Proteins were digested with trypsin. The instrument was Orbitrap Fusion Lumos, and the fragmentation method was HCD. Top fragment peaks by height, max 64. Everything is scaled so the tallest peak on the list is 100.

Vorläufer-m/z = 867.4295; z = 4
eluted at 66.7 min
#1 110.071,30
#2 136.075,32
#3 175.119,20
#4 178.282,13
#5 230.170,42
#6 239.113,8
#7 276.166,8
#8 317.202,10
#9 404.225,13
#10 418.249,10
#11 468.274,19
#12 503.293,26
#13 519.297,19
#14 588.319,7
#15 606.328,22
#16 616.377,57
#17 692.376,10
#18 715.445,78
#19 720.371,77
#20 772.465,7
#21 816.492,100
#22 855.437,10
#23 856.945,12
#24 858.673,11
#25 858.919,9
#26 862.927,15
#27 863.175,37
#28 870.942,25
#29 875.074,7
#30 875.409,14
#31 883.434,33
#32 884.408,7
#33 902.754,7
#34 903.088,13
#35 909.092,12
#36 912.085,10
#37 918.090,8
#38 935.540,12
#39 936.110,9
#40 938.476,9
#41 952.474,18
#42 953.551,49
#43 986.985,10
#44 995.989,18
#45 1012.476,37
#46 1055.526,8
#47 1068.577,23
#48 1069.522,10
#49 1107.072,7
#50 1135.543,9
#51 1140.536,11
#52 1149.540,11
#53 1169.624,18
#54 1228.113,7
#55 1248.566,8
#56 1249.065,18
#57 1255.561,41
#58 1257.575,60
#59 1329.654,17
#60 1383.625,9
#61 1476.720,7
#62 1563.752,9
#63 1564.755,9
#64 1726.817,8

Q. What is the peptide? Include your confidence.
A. (tmt)-STTSNYEQDQK(tmt)YSFC(cam)TDHTVLVQTR (secure, 99%)

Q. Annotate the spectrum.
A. [(110.071, "imm. H"), (136.075, "imm. Y"), (175.119, "y1"), (230.170, "cleaved tag"), (239.113, "internal-HT"), (276.166, "y2"), (317.202, "b1"), (404.225, "y3"), (418.249, "b2"), (468.274, "y8-H2O++"), (503.293, "y4"), (519.297, "b3"), (588.319, "b4-H2O"), (606.328, "b4"), (616.377, "y5"), (692.376, "a5"), (715.445, "y6"), (720.371, "b5"), (816.492, "y7"), (855.437, "a6"), (862.927, "precursor-H2O++++"), (863.175, "precursor-NH3++++"), (870.942, "b11++"), (883.434, "b6"), (884.408, "b18+++"), (918.090, "b19+++"), (935.540, "y8-H2O"), (952.474, "b12++"), (953.551, "y8"), (986.985, "b13-H2O++"), (995.989, "b13++"), (1012.476, "b7"), (1068.577, "y9"), (1069.522, "b14++"), (1140.536, "b8"), (1149.540, "b15++"), (1169.624, "y10"), (1228.113, "y18++"), (1248.566, "b17-H2O++"), (1249.065, "b17-NH3++"), (1255.561, "b9"), (1257.575, "b17++"), (1329.654, "y11"), (1383.625, "b10"), (1476.720, "y12"), (1563.752, "y13"), (1564.755, "y13 isotope"), (1726.817, "y14")]

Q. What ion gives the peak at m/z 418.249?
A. m/z 418.249 = b2; the first 2 residues (ST), charge 1+.

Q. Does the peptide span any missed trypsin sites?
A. 1, C-terminal to K11.

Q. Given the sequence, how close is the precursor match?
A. By calculation the m/z is 867.4292, which means an error of +0.4 ppm.

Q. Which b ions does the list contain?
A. b1, b2, b3, b4, b5, b6, b7, b8, b9, b10, b11, b12, b13, b14, b15, b17, b18 and b19.